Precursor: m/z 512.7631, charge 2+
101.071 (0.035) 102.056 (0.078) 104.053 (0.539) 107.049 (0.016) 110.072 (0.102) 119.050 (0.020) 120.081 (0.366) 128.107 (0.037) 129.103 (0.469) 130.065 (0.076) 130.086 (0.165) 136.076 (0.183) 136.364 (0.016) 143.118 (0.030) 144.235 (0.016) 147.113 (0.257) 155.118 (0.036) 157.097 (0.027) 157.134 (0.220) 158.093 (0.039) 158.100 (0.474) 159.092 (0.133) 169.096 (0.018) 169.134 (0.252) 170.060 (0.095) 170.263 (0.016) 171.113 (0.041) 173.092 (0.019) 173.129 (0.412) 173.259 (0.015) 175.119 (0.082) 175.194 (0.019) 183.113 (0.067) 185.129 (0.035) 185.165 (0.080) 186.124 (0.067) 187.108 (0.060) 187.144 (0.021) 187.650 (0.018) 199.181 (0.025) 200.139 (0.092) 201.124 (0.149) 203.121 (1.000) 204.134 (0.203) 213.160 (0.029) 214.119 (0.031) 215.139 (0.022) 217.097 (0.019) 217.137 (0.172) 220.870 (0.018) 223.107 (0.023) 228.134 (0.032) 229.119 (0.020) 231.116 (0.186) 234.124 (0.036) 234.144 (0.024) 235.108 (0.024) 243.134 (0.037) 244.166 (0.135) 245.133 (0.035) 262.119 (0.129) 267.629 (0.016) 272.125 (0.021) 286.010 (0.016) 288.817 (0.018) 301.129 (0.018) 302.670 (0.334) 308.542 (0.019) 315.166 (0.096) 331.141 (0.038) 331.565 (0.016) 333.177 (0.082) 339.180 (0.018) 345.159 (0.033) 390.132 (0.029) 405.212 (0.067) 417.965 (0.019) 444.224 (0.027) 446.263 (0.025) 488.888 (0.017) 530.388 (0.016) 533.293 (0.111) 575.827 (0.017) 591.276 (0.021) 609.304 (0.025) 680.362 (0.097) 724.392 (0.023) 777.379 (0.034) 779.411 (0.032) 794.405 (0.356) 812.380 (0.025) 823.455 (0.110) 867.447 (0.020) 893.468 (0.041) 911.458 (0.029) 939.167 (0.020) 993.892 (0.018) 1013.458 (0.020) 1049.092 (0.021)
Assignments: imm E at 102.06, imm M at 104.05, imm F at 120.08, y1-H2O at 129.10, y1-NH3 at 130.09, y1 at 147.11, int(SL-CO) at 173.13, int(SL-H2O) at 183.11, y2-H2O at 186.12, y2-NH3 at 187.11, int(SL) at 201.12, a2 at 203.12, y2 at 204.13, int(VN) at 214.12, int(LE-CO) at 215.14, int(FS-H2O) at 217.10, b2 at 231.12, int(NF-CO) at 234.12, int(FS) at 235.11, int(LE) at 243.13, int(NF) at 262.12, y3-H2O at 315.17, y3 at 333.18, b3 at 345.16, y4 at 446.26, y5 at 533.29, y6 at 680.36, y7-NH3 at 777.38, y7 at 794.41, y8 at 893.47
Proposed peptide: MVNFSLEGK
Est. probability: 99%
Mods: none; Theoretical neutral mass: 1023.5059 Da; Precursor error: +5.6 ppm; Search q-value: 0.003; Residues whose order the peaks leave open: none

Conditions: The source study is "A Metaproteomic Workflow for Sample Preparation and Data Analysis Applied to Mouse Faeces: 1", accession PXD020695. Digestion enzyme: trypsin. Peptides were fragmented with HCD and the spectra were recorded on Q Exactive HF.